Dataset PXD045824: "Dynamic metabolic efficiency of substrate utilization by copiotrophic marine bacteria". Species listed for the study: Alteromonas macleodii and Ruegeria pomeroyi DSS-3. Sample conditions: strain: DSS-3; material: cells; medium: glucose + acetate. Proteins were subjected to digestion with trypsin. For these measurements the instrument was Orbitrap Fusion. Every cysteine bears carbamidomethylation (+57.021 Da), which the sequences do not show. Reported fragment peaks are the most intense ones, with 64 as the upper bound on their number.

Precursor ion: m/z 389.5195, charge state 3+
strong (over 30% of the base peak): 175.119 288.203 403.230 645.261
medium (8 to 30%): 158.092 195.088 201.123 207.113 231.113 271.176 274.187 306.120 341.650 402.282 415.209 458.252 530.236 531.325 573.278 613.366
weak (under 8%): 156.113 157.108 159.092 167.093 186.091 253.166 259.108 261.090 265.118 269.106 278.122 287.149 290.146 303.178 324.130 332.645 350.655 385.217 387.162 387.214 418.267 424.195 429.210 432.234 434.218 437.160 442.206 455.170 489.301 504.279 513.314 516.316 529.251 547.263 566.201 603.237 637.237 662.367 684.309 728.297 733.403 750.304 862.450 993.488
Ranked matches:
  EFRDDTDLR | 99%
Precursor error: +0.3 ppm | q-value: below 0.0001 | Stretches of unproven order: E1-D5
Ions assigned:
y1 175.119
y2 288.203
y3 403.230
y4 504.279
y1-H2O 157.108
y1-NH3 158.092
y2-NH3 271.176
y3-H2O 385.217
b2-H2O 259.108
b3-H2O 415.209
b4-H2O 530.236
b5-H2O 645.261
internal-RDD 387.162
Probable co-eluting peptide: AYEGHMEAMEVRK/4 at m/z 388.43, with y3 402.282, y4 531.325, y5 662.367, y6 733.403, y7 862.450, y8 993.488